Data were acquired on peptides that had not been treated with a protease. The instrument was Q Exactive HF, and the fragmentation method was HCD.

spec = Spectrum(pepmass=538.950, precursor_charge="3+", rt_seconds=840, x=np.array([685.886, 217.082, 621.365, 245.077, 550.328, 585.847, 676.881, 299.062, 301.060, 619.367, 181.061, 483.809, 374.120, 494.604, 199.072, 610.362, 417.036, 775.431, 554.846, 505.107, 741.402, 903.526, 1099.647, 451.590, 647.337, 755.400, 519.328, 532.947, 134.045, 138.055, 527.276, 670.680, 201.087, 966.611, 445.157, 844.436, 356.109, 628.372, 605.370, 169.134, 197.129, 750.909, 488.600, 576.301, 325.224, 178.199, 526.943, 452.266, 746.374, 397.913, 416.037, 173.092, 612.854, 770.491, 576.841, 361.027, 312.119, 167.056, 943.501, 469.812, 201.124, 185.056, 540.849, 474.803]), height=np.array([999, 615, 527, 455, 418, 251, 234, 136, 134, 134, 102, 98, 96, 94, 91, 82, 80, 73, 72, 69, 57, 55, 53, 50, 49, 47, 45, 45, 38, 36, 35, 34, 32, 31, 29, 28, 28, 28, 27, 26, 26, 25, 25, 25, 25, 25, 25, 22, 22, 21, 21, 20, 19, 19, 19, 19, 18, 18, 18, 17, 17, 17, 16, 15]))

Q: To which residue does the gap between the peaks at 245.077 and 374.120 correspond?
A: The gap comes to 129.043. The residue that fits is glutamate (E), residue mass 129.043.

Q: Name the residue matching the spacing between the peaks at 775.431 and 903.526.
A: Gap 128.095: lysine (K), residue mass 128.095.

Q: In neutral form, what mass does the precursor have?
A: Multiplying (m/z − 1.00728) by 3 gives a neutral mass of 1613.828 Da.

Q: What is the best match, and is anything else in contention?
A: DEEAAPVKKAKNSLD
Confidence: 99%

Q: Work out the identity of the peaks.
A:
- 134.045: y1
- 169.134: int. PV-CO
- 173.092: int. EA-CO
- 197.129: int. PV
- 201.087: int. EA
- 201.124: int. SL
- 217.082: a2
- 245.077: b2
- 325.224: int. PVK
- 356.109: b3-H2O
- 374.120: b3
- 445.157: b4
- 452.266: y8++
- 532.947: p-H2O+++
- 550.328: y10++
- 576.301: y5
- 576.841: y11-H2O++
- 585.847: y11++
- 612.854: y12-NH3++
- 621.365: y12++
- 647.337: y6
- 676.881: y13-H2O++
- 685.886: y13++
- 741.402: b14++
- 775.431: y7
- 903.526: y8
- 1099.647: y10